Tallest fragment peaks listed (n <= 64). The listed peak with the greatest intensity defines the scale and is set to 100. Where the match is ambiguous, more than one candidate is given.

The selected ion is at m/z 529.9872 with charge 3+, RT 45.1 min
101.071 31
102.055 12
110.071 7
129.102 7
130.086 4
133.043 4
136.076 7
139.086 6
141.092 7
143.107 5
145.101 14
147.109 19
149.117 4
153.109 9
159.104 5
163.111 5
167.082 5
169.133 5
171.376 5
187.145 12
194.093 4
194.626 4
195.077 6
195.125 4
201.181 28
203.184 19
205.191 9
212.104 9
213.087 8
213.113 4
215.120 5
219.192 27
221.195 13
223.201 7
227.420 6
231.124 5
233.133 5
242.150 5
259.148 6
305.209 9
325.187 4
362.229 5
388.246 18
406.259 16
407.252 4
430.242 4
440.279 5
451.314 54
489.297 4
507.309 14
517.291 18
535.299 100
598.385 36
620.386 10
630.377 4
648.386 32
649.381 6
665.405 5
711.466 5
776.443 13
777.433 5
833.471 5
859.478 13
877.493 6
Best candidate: (+304.21)-TEIQTLFK(+304.21)
Certainty: confident, 99%
Alternatives: none
PTMs: an iTRAQ 8-plex tag on the N-terminus and an iTRAQ 8-plex tag on K8; Molecular formula: C59[13C]14H122N16[15N]2O20; Monoisotopic mass: 1586.9493 Da; Precursor mass error: -6.0 ppm; Matched intensity: 51%
Peak labels: y1 = 451.31 | y2 = 598.39 | y3 = 711.47 | b1 = 406.26 | b2 = 535.30 | b3 = 648.39 | b4 = 776.44 | b5 = 877.49 | b2-18 = 517.29 | b3-18 = 630.38 | b5-18 = 859.48 | a2 = 507.31 | a3 = 620.39 | internal IQ = 242.15 | Imm-Q = 101.07 | Imm-E = 102.06 | whole tag = 305.21

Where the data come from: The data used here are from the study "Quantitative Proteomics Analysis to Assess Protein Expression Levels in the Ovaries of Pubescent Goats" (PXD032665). Sample from Capra hircus. The sample: strain: Anhui white goat; material: ovary; itraq mix: prepubertal and pubertal ovaries. The protein sample was treated with trypsin for digestion. For these measurements the instrument was Q Exactive HF.